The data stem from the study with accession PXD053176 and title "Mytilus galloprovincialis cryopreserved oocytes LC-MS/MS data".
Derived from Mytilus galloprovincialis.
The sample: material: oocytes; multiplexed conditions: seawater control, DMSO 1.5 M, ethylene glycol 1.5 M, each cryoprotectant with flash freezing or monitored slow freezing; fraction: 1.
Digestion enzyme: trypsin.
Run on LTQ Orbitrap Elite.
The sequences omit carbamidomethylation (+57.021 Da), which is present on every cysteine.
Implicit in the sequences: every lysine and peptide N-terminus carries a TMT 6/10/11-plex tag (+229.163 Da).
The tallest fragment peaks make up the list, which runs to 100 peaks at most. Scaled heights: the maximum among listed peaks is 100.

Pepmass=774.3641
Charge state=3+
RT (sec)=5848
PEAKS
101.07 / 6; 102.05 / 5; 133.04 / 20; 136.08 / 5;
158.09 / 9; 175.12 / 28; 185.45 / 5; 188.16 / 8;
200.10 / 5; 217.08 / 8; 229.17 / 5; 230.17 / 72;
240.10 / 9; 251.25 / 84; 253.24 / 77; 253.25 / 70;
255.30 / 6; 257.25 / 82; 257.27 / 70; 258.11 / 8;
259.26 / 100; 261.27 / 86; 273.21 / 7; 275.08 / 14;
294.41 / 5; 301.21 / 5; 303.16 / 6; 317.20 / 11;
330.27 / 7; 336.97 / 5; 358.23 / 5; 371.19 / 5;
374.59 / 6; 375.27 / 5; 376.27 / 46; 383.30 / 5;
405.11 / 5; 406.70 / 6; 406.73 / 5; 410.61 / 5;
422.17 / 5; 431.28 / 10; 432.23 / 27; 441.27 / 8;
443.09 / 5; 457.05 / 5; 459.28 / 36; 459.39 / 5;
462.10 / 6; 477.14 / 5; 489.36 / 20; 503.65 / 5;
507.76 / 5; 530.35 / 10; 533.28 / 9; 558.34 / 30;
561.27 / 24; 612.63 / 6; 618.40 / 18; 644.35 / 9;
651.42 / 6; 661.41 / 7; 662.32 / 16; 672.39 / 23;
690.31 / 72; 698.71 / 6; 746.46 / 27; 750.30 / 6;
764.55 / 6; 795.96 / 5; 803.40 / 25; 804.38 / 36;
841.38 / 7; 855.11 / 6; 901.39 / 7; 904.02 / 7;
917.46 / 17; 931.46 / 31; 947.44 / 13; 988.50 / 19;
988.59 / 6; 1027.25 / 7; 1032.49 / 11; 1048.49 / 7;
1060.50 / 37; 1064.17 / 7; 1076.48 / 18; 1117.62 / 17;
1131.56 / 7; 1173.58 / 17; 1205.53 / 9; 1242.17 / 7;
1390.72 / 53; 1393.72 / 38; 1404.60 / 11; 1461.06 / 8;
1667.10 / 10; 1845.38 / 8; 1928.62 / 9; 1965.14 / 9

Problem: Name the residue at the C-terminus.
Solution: That is arginine (R).

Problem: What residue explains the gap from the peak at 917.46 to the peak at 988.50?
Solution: Here the gap is 71.04, a match for alanine (A) with its residue mass of 71.04.

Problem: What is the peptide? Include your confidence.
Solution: AGTVNCDEEQALCNQAGVR
ID confidence: firm

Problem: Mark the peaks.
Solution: 175.12 -> y1 +R | 644.35 -> y6 | 804.38 -> y7 +C | 917.46 -> y8 +L | 988.50 -> y9 +A | 301.21 -> b1 +A | 358.23 -> b2 +G | 459.28 -> b3 +T | 558.34 -> b4 +V | 672.39 -> b5 +N | 947.44 -> b7 +CD | 1076.48 -> b8 +E | 1205.53 -> b9 +E | 158.09 -> y1-NH3 | 441.27 -> b3-H2O | 273.21 -> a1 | 431.28 -> a3 | 530.35 -> a4 | 1048.49 -> a8 | 101.07 -> imm(Q) | 102.05 -> imm(E) | 133.04 -> imm(C(cam)) | 230.17 -> cleaved tag

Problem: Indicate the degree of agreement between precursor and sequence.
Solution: Calculation gives m/z 774.3652, hence an error of -1.5 ppm.

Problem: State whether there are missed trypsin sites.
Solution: Zero.

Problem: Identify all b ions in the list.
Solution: b1, b2, b3, b4, b5, b7, b8 and b9.